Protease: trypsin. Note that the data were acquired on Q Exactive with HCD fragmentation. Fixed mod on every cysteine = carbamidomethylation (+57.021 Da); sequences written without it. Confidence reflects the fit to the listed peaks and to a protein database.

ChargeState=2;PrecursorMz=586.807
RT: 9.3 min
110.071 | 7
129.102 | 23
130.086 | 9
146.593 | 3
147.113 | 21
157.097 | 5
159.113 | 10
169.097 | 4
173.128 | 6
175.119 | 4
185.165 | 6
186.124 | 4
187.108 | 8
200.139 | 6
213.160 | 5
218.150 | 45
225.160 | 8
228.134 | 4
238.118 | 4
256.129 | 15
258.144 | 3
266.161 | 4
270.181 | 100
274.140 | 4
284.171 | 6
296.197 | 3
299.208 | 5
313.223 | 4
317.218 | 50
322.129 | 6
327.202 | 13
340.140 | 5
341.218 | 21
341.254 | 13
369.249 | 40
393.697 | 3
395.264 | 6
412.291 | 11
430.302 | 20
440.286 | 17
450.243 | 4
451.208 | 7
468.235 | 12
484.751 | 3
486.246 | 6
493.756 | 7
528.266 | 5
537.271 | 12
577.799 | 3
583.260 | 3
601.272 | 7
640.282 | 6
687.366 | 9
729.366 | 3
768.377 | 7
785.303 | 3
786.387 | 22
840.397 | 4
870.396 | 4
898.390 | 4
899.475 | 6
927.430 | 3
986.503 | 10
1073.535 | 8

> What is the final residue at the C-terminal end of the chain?
Lysine (K).

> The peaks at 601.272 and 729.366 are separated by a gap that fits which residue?
It works out to 128.094, which fits lysine (K) (residue mass 128.095).

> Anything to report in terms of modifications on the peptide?
Yes, report oxidation on W8.

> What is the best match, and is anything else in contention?
VSSLGKDW(ox)HK (very likely)

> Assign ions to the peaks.
147.113  y1
284.171  y2
486.246  y3
601.272  y4
729.366  y5
786.387  y6
393.697  y6++
899.475  y7
450.243  y7++
986.503  y8
493.756  y8++
1073.535  y9
537.271  y9++
187.108  b2
274.140  b3
687.366  b7
129.102  y1-H2O
130.086  y1-NH3
266.161  y2-H2O
468.235  y3-H2O
583.260  y4-H2O
768.377  y6-H2O
484.751  y8-H2O++
528.266  y9-H2O++
169.097  b2-H2O
256.129  b3-H2O
159.113  a2
577.799  prec-H2O++
258.144  int. SLG
299.208  int. LGK
110.071  imm H